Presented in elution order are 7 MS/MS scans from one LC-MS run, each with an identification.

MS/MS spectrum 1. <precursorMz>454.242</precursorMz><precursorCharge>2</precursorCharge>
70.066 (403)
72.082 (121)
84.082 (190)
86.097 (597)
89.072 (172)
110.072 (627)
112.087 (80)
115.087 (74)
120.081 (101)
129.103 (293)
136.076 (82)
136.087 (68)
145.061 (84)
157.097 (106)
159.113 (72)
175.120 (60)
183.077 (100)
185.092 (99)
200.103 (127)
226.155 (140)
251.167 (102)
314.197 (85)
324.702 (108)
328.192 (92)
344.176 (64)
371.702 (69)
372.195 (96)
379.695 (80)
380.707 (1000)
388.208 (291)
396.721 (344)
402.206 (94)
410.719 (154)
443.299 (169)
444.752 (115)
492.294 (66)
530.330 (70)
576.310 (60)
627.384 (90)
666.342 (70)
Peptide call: SGDRAVRF
Confidence: good, 90%
From protein: Uncharacterized protein (NITMOv2_0186, A0A0K2G6M7)
Interpreted peaks: 72.082 -> imm(V); 112.087 -> imm(R-NH3); 120.081 -> imm(F); 145.061 -> b2; 324.702 -> y5 2+; 371.702 -> b7 2+; 492.294 -> y4

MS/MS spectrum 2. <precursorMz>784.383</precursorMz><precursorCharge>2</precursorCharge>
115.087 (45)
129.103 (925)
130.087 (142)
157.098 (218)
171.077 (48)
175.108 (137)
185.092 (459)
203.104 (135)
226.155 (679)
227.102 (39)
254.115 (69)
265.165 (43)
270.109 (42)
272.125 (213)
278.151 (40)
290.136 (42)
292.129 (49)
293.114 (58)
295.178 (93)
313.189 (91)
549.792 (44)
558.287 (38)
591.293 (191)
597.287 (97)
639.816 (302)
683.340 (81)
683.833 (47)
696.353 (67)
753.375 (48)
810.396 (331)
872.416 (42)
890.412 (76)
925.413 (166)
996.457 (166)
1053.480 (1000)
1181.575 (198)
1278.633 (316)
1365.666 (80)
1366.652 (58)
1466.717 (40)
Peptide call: TTSPKGADNVRMQY
Confidence: firm, 99%
From protein: Uncharacterized protein (NITMOv2_4475, A0A0K2GIZ3)
Interpreted peaks: 175.108 -> a2; 185.092 -> b2-H2O; 203.104 -> b2; 226.155 -> internal PK; 272.125 -> b3-H2O; 290.136 -> b3; 292.129 -> y2-H2O; 293.114 -> y2-NH3; 295.178 -> internal SPK-H2O; 313.189 -> internal SPK; 591.293 -> y10 2+; 597.287 -> y4; 639.816 -> y11 2+; 683.340 -> y12 2+; 696.353 -> y5; 810.396 -> y6; 872.416 -> b9; 925.413 -> y7; 996.457 -> y8; 1053.480 -> y9; 1181.575 -> y10; 1278.633 -> y11; 1365.666 -> y12; 1466.717 -> y13

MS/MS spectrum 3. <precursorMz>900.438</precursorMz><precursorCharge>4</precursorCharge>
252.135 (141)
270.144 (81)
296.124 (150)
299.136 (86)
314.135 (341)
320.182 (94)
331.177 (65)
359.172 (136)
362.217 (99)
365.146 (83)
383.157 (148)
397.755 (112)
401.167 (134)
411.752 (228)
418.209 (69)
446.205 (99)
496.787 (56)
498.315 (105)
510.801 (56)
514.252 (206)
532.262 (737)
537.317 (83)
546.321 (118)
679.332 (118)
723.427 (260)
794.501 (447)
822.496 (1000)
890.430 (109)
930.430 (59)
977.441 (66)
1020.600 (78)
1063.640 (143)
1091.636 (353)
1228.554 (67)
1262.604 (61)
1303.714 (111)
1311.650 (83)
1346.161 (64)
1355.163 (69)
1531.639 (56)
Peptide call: AKRAAPGAVPTAPDGM[+15.9949]NASGSEGREAGVSPNFPDTSL
Confidence: good, 90%
From protein: Peptidoglycan-associated protein (pal, A0A0K2GHI3)
Interpreted peaks: 252.135 -> internal PTA-H2O; 270.144 -> internal PTA; 296.124 -> internal PDT-H2O; 299.136 -> internal SPN; 314.135 -> internal PDT; 320.182 -> y3; 359.172 -> internal PNF; 362.217 -> b8 2+; 401.167 -> internal PDTS; 411.752 -> b9 2+; 446.205 -> internal SPNF; 498.315 -> b5; 510.801 -> b11 2+; 514.252 -> y5-H2O; 532.262 -> y5; 537.317 -> b12-H2O 2+; 546.321 -> b12 2+; 679.332 -> y6; 723.427 -> b8; 794.501 -> a9; 822.496 -> b9; 890.430 -> y8; 1020.600 -> b11; 1063.640 -> a12; 1091.636 -> b12; 1303.714 -> b14; 1311.650 -> b28 2+; 1346.161 -> b29-H2O 2+; 1355.163 -> b29 2+

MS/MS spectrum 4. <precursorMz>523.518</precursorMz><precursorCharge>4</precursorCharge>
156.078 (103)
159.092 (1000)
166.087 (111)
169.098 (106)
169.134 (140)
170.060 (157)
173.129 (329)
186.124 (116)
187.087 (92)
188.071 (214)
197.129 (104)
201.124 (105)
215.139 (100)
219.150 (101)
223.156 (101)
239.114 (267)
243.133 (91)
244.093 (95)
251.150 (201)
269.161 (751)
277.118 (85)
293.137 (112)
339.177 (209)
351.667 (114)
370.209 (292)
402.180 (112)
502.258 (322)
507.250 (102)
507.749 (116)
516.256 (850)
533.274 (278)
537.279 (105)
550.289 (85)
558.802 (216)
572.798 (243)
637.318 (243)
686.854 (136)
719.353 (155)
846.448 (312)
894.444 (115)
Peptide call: [-17.0265]-QARPTKNDHIEVWYTHL
Confidence: firm, 99%
From protein: Alginate export domain-containing protein (NITMOv2_4425, A0A0K2GIM6)
Interpreted peaks: 159.092 -> imm(W); 215.139 -> internal IE-CO; 239.114 -> internal TH; 243.133 -> internal IE; 251.150 -> y2-H2O; 269.161 -> y2; 339.177 -> b3; 370.209 -> y3; 402.180 -> internal YTH; 507.250 -> b9-H2O 2+; 507.749 -> b9-H2O 2+ 13C; 516.256 -> b9 2+; 533.274 -> y4; 537.279 -> b5; 572.798 -> b10 2+; 637.318 -> b11 2+; 686.854 -> b12 2+; 719.353 -> y5; 894.444 -> b8

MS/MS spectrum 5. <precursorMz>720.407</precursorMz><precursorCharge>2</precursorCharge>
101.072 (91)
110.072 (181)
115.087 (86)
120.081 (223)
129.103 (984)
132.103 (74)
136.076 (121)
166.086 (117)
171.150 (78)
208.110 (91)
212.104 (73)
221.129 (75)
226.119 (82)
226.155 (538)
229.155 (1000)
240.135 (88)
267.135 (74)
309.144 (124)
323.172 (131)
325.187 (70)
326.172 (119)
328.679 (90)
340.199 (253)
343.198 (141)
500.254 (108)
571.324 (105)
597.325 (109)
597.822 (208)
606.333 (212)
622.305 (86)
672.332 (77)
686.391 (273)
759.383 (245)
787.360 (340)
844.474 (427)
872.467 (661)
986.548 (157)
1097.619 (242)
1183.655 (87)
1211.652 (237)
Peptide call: TRAIEGMLPKNPL
Confidence: firm, 99%
From protein: Large ribosomal subunit protein uL13 (rplM, A0A0K2GC42)
Interpreted peaks: 132.103 -> y1; 229.155 -> y2; 325.187 -> y3-H2O; 326.172 -> y3-NH3; 340.199 -> internal PKN; 343.198 -> y3; 571.324 -> b5; 597.325 -> b11-H2O 2+; 597.822 -> b11-NH3 2+; 606.333 -> b11 2+; 759.383 -> b7; 844.474 -> a8; 872.467 -> b8; 1097.619 -> b10; 1211.652 -> b11

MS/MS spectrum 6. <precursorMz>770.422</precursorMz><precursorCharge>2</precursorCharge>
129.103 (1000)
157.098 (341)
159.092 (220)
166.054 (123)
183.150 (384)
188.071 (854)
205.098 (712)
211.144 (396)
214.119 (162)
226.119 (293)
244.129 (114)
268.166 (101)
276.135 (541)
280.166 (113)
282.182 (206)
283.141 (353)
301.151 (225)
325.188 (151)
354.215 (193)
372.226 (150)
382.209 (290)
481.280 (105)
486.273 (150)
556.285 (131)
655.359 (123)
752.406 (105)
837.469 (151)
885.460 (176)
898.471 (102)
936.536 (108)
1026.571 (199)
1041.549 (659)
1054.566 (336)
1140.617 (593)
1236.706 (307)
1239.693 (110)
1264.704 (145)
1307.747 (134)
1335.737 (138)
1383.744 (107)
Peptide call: GVGSVVGVRNEPLAW
Confidence: firm, 99%
From protein: Lipoprotein (NITMOv2_3178, A0A0K2GG27)
Interpreted peaks: 129.103 -> a2; 157.098 -> b2; 159.092 -> imm(W); 183.150 -> internal PL-CO; 205.098 -> y1; 211.144 -> internal PL; 214.119 -> b3; 226.119 -> internal VGS-H2O; 244.129 -> internal VGS; 276.135 -> y2; 282.182 -> internal PLA; 283.141 -> b4-H2O; 301.151 -> b4; 382.209 -> b5-H2O; 481.280 -> b6-H2O; 486.273 -> y4; 885.460 -> y7; 1026.571 -> a11; 1041.549 -> y9; 1054.566 -> b11; 1140.617 -> y10; 1236.706 -> a13; 1239.693 -> y11; 1264.704 -> b13; 1307.747 -> a14; 1335.737 -> b14; 1383.744 -> y13

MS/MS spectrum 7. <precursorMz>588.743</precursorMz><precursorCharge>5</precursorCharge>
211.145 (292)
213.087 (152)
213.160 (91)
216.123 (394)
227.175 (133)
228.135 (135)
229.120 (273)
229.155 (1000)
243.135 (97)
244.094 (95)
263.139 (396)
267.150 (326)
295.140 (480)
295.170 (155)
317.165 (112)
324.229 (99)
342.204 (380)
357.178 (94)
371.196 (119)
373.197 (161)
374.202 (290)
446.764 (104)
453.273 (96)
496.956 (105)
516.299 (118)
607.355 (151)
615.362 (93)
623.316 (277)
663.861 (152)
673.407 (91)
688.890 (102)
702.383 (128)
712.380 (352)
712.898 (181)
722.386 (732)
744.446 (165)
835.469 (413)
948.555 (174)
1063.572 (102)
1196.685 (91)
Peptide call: INEKKISSM[+15.9949]KDLLPILEQVAKMGKPL
Confidence: good, 90%
From protein: Chaperonin GroEL (groEL, A0A0K2G9S5)
Interpreted peaks: 211.145 -> y2-H2O; 228.135 -> b2; 229.155 -> y2; 317.165 -> internal KMG; 324.229 -> internal LLP; 357.178 -> b3; 371.196 -> internal LEQ; 453.273 -> internal PILE; 607.355 -> y11 2+; 673.407 -> y6; 702.383 -> b12 2+; 744.446 -> y7
Looks chimeric with: LDLLVDRIGY (2+), giving 229.120 -> b2; 342.204 -> b3; 623.316 -> y5; 722.386 -> y6; 835.469 -> y7; 948.555 -> y8

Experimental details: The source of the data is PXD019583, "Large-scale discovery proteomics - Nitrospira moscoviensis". Taxonomy: Nitrospira moscoviensis. Experimental condition: strain: M-1; genome: NZ_CP011801.1; material: cells; medium: NOB mineral salts medium with nitrite; setting: membrane bioreactor, steady state; extract: membrane protein fraction (DDM solubilised). The proteins were cleaved with chymotrypsin. Spectrometer: Q Exactive.